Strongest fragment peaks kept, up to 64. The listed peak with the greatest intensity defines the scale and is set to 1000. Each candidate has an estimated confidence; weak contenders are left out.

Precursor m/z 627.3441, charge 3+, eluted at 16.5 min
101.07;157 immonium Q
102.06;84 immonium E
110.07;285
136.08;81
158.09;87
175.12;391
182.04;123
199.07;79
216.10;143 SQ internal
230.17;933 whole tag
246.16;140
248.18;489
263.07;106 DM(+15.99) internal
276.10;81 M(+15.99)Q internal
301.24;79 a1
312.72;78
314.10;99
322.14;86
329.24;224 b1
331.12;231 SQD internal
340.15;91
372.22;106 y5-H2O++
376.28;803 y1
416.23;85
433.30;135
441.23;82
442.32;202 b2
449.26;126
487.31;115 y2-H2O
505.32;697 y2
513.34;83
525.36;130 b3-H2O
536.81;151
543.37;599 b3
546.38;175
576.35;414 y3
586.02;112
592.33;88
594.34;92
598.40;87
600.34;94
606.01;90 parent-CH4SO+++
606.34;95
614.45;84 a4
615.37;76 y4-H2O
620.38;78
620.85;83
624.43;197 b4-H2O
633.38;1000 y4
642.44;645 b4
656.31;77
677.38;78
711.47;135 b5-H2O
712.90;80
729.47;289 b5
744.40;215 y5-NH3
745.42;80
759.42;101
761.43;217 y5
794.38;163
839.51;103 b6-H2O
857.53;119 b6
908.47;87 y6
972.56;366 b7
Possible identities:
1) (+229.16)-VLTVSQDM(+15.99)QGAEK(+229.16): high, 99%
Calculated monoisotopic mass: 1879.0127 Da
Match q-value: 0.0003
Observed mass: 1879.010 Da
Stretches of unproven order: none

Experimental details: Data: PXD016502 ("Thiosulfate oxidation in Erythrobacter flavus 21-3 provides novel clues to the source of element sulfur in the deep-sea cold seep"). Organism of origin: Qipengyuania flava. Sample conditions: strain: 21-3; genome: CP032228; material: cells; genotype: wild type; medium: 2216E marine broth in artificial seawater. Digested with trypsin. Recorded with HCD fragmentation (instrument: Q Exactive Plus).